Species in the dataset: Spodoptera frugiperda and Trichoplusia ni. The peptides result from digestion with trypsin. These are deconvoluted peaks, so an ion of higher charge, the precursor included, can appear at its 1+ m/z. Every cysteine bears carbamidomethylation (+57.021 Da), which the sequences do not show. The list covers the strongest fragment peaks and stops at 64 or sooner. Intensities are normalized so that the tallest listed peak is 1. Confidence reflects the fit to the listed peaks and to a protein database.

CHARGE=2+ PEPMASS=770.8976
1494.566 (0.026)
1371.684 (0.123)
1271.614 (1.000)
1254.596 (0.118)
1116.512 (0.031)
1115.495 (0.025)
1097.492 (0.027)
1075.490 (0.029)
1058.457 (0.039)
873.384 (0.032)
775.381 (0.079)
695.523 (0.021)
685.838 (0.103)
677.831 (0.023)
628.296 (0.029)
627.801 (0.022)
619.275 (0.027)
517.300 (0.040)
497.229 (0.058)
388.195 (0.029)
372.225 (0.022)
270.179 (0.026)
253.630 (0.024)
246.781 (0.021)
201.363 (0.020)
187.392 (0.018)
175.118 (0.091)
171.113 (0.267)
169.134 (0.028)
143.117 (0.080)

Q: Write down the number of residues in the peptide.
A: Residues: 13.

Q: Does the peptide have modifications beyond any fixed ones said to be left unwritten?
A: Modifications to report: none.

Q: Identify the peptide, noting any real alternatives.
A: AVVPVNADEEWRR [0.99]

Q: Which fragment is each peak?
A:
mz,ion
175.118,y(1)
517.300,y(3)
775.381,y(5)
1075.490,y(8)
1271.614,y(10)
685.838,y(11)^2
171.113,b(2)
270.179,b(3)
873.384,y(6)-NH3
1058.457,y(8)-NH3
1254.596,y(10)-NH3
627.801,y(10)-NH3^2
143.117,a(2)

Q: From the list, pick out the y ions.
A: y1, y3, y5, y8, y10 and y11.